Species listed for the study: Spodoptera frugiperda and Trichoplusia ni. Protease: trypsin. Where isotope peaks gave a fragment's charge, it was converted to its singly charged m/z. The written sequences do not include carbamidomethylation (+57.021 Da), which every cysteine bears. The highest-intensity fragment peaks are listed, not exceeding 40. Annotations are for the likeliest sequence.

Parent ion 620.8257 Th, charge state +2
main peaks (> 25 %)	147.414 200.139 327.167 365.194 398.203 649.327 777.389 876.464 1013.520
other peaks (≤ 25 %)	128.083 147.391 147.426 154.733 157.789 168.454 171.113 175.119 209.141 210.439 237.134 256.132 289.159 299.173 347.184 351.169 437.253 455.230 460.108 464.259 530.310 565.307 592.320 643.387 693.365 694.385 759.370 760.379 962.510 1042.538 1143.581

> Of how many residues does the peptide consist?
Number of residues: 10.

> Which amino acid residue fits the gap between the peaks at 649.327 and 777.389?
Taking the difference yields 128.062, in agreement with glutamine (Q), residue mass 128.059.

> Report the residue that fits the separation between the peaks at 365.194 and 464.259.
The residue matching the gap of 99.065 is valine (V), residue mass 99.068.

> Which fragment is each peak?
1013.520 (y8), 876.464 (y7), 777.389 (y6), 649.327 (y5), 365.194 (b3), 200.139 (a2), 437.253 (y3), 347.184 (b3-H2O), 175.119 (y1), 237.134 (int. HV), 592.320 (b5), 209.141 (int. HV-CO), 759.370 (y6-H2O), 464.259 (b4)

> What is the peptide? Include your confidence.
NLHVQPDYVR
How sure: firm